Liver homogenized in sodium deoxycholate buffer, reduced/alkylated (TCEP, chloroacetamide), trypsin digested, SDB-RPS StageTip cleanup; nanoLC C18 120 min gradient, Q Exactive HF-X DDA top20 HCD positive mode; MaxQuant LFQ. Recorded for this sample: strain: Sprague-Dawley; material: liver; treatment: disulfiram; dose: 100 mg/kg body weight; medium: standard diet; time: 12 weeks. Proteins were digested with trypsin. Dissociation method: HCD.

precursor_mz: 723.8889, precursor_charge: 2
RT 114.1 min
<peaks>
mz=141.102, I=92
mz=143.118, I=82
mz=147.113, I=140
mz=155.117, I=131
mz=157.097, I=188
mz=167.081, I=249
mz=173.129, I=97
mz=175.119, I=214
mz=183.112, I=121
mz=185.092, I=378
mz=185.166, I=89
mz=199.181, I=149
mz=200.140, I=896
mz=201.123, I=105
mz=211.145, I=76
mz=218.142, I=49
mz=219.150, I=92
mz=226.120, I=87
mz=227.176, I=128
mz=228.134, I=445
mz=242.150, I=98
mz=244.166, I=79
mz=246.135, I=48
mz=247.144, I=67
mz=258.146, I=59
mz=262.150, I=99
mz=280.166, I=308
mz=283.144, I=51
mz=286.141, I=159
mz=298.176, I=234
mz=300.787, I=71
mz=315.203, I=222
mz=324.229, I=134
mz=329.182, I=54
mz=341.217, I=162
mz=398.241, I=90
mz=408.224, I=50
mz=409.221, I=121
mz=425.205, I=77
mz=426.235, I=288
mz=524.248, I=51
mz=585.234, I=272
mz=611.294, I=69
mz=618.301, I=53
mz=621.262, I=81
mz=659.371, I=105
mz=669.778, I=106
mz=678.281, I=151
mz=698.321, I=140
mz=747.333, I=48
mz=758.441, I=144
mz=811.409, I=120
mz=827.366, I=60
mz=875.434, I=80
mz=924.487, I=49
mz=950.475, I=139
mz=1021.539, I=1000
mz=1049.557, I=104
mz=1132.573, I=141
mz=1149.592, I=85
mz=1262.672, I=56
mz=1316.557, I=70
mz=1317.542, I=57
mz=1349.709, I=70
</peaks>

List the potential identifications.
PSLQPLLIC[+57.0215]YDK
Estimated confidence: very high, 99%

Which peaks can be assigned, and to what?
147.113 y1
425.205 y3
585.234 y4
698.321 y5
811.409 y6
924.487 y7
1021.539 y8
1149.592 y9
1262.672 y10
1349.709 y11
185.092 b2
298.176 b3
426.235 b4
1132.573 y9-17
167.081 b2-18
280.166 b3-18
408.224 b4-18
157.097 a2
398.241 a4
173.129 internal SL-28
183.112 internal SL-18
199.181 internal LL-28
201.123 internal SL
211.145 internal PL
226.120 internal QP
227.176 internal LL
242.150 internal LQ
324.229 internal PLL
329.182 internal SLQ

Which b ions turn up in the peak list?
b2, b3 and b4.